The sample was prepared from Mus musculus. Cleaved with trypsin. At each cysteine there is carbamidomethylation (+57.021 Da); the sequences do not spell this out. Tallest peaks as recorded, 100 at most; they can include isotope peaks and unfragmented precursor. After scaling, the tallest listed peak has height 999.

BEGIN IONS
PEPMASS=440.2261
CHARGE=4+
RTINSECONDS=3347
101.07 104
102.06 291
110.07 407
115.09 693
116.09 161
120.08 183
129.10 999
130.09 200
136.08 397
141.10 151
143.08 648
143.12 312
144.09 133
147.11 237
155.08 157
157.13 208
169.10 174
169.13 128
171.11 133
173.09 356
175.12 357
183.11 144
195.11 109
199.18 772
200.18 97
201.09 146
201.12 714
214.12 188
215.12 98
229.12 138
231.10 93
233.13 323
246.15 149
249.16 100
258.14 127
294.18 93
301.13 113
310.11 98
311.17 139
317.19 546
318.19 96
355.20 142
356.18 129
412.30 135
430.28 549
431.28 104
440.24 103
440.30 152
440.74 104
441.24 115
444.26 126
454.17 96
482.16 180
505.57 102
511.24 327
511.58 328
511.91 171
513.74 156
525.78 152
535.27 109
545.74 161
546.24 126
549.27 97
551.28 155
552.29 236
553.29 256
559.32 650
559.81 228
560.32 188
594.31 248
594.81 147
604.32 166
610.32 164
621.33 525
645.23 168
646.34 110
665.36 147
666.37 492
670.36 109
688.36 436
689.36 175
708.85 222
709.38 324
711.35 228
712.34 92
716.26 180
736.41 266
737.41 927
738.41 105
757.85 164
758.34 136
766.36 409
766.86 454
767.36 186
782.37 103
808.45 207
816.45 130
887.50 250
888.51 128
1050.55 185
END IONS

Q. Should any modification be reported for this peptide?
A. No modifications to list.

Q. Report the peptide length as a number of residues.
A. The peptide is 15 residues long.

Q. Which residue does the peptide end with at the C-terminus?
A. Arginine (R)

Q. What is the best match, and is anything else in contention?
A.
* LIDNDHYAKEEIAAR (prob. 0.99)

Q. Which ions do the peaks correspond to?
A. immonium E = 102.06, immonium H = 110.07, immonium Y = 136.08, y1 = 175.12, a2 = 199.18, a2 M+1 = 200.18, y2 = 246.15, y3 = 317.19, y3 M+1 = 318.19, y4 = 430.28, y4 M+1 = 431.28, y8++ = 444.26, internal DNDH = 482.16, y13+++ = 511.24, y13+++ M+1 = 511.58, y13+++ M+2 = 511.91, y9++ = 525.78, y5 = 559.32, y5 M+1 = 560.32, y10++ = 594.31, y10++ M+1 = 594.81, y6-H2O = 670.36, y6 = 688.36, y6 M+1 = 689.36, y12++ = 708.85, b12-H2O++ = 712.34, y13-NH3++ = 757.85, y13++ = 766.36, y13++ M+1 = 766.86, y13++ M+2 = 767.36, y7 = 816.45, y8 = 887.50, y9 = 1050.55